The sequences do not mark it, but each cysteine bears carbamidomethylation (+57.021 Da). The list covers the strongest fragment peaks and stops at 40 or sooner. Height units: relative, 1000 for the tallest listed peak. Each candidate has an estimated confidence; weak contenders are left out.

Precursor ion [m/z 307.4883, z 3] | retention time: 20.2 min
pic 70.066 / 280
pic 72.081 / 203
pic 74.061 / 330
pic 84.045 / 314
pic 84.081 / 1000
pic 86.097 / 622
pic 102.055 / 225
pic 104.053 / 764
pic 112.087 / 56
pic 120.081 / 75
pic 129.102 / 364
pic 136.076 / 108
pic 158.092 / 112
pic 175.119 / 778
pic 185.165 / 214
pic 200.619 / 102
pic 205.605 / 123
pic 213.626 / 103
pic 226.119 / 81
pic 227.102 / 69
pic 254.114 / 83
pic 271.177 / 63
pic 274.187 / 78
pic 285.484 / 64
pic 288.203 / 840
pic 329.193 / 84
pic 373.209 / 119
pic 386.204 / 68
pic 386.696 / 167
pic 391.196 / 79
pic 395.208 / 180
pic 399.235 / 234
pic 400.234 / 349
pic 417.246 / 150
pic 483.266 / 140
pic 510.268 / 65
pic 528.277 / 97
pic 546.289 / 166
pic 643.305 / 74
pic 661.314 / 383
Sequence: MKDEELR - secure
Modifications: none
Mass error: -0.3 ppm
Intensity explained: 67%
Backbone bonds with an ion: 6 of 6
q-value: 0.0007
Organism: Mus musculus
Measured neutral mass: 919.443 Da
Residues whose order the peaks leave open: none
Fragment matches:
84.05	Imm-E-H2O
84.08	Imm-K-NH3
86.10	Imm-L/I
102.06	Imm-E
104.05	Imm-M
112.09	Imm-R-NH3
158.09	y1-NH3
175.12	y1
271.18	y2-NH3
288.20	y2
386.20	y6-H2O²⁺
386.70	y6-NH3²⁺
395.21	y6²⁺
399.24	y3-H2O
417.25	y3
528.28	y4-H2O
546.29	y4
643.31	y5-H2O
661.31	y5

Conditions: Sample source (organism): Mus musculus. The sample: material: whole brain; genotype: wild type (Grb2 fl/fl control). Digestion protease: trypsin. Run on Q Exactive Plus, fragmented with HCD.